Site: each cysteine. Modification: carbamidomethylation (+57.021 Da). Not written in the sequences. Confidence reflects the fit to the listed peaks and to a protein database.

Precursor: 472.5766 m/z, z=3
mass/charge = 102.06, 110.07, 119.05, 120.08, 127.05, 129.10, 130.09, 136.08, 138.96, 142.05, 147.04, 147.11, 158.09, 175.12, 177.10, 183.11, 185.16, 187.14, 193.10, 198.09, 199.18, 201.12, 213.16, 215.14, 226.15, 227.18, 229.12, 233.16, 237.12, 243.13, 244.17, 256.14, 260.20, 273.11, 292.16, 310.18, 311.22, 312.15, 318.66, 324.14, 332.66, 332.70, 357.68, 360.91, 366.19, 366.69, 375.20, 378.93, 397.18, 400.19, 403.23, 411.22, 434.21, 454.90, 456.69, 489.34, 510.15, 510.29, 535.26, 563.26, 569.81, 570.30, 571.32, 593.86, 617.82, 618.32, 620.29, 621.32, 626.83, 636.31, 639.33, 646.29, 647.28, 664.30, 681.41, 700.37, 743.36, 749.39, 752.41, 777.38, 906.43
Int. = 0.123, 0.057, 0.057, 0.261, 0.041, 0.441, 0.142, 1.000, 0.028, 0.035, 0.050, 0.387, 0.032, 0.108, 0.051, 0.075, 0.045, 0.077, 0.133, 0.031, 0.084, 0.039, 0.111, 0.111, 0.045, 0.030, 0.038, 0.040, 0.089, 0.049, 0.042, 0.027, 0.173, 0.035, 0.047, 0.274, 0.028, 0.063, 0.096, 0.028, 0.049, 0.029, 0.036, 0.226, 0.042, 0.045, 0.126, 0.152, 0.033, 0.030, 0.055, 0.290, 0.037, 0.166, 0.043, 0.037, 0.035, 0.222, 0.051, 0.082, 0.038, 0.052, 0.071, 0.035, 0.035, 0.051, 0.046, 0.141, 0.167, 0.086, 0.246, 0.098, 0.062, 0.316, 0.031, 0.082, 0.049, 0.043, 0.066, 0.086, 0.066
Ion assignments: 147.11 (y1), 310.18 (y2), 411.22 (y3), 510.29 (y4), 639.33 (y5), 752.41 (y6), 569.81 (y9++), 626.83 (y10++), 434.21 (b3), 563.26 (b4), 664.30 (b5), 332.66 (b5++), 777.38 (b6), 906.43 (b7), 129.10 (y1-H2O), 130.09 (y1-NH3), 292.16 (y2-H2O), 621.32 (y5-H2O), 617.82 (y10-H2O++), 618.32 (y10-NH3++), 646.29 (b5-H2O), 647.28 (b5-NH3), 324.14 (b5-NH3++), 535.26 (a4), 636.31 (a5), 183.11 (internal-VT-H2O), 187.14 (internal-TL-CO), 201.12 (internal-VT), 215.14 (internal-TL), 229.12 (internal-EV), 243.13 (internal-LE), 400.19 (internal-NRE), 102.06 (imm E), 136.08 (imm Y)
Match: YNRETLEVTYK, confident
Elemental formula: C63H98N16O21
Theoretical neutral mass: 1414.7092 Da
Matched intensity: 61%
Bond coverage: 10 of 10
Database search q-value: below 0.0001
Protein match: UvrABC system protein A (uvrA, A0ABM5M1K5)
Residues: 769-779
Taxon: Bacillus atrophaeus
Neutral mass: 1414.708 Da

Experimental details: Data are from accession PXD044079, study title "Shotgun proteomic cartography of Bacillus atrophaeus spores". Origin (species): Bacillus atrophaeus ATCC 9372. Shotgun proteomics was used to catalogue the proteome of Bacillus atrophaeus spores, a biological indicator used to test decontamination procedures. Four spore protein samples were analysed. Sample conditions: strain: ATCC 9372; material: spores; extract: SDS-PAGE single band, trypsin digest. Digestion was done with trypsin. The mass spectrometer was Q Exactive HF.